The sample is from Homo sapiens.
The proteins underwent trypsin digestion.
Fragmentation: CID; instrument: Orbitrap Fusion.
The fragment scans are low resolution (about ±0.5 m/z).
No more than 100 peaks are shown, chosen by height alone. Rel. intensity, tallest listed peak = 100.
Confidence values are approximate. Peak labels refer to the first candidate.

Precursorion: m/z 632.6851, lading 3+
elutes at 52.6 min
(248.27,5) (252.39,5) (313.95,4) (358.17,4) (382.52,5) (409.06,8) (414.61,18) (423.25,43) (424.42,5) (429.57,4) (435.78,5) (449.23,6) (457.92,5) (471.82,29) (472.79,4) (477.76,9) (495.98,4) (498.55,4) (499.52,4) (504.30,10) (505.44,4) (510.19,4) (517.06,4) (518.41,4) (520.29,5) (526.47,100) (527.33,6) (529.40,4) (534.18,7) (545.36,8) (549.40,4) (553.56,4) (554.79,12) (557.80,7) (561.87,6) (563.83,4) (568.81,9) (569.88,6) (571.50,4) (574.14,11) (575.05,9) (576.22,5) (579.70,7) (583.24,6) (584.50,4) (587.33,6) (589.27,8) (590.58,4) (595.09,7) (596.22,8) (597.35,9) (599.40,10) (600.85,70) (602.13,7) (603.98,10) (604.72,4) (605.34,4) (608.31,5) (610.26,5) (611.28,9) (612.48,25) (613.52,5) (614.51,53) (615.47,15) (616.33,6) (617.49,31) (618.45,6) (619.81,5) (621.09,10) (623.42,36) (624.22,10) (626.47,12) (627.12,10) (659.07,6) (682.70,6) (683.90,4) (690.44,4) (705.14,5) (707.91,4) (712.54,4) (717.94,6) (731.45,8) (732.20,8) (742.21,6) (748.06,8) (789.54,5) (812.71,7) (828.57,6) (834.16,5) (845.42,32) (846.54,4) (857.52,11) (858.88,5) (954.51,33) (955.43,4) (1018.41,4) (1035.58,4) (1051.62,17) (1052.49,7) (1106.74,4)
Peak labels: 423.25 = b5^2 | 471.82 = b6^2 | 477.76 = y9^2 | 504.30 = b2 | 505.44 = b2 M+1 | 520.29 = b7^2 | 526.47 = y10^2 | 545.36 = y5 | 568.81 = b8^2 | 599.40 = b3-18 | 612.48 = b9^2 | 617.49 = b3 | 618.45 = b3 M+1 | 731.45 = b4 | 845.42 = b5 | 846.54 = b5 M+1 | 857.52 = y8 | 954.51 = y9 | 955.43 = y9 M+1 | 1051.62 = y10 | 1052.49 = y10 M+1
Top candidate: [TMT6plex]-HHLNNPPPSQVGLTR - 99%
PTMs: a TMT 6/10/11-plex tag on the N-terminus; Calculated mass: 1895.0329 Da; Mass error: +0.3 ppm; Matched intensity: 39%; Cleavages seen: 9 of 14; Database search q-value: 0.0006; Protein: Insulin receptor substrate 1 (IRS1, P35568); Residues: 287-301; Protein's organism: Homo sapiens